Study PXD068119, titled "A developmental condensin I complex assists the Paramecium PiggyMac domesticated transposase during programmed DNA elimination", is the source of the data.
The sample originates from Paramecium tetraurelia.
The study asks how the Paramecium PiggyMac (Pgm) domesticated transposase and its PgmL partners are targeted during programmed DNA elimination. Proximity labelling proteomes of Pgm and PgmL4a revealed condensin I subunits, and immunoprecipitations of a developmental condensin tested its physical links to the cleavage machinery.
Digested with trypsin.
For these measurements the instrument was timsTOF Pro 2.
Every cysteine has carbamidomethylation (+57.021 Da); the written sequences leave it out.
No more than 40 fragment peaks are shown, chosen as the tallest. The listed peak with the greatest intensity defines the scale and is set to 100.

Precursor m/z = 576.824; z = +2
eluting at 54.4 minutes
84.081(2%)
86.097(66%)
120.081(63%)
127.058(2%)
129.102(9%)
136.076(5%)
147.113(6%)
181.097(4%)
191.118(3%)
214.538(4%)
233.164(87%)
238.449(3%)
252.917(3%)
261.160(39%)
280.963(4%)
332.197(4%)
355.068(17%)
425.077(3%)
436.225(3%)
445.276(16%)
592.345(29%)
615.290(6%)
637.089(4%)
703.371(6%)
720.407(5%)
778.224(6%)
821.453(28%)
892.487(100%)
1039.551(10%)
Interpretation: LFATQFGGAIK
Confidence: confident
Could also be: none close
Modified residues: none
Calculated monoisotopic mass: 1151.6339 Da
Matched intensity: 88%
Bond coverage: 7 of 10
Order not fixed by the main ion series: G7-I10
Ions assigned: Imm-K-NH3 at 84.081, Imm-L/I at 86.097, Imm-F at 120.081, y1-H2O+ at 129.102, y1+ at 147.113, a2+ at 233.164, b2+ at 261.160, b3+ at 332.197, y5+ at 445.276, y6+ at 592.345, y7-NH3+ at 703.371, y7+ at 720.407, y8+ at 821.453, y9+ at 892.487, y10+ at 1039.551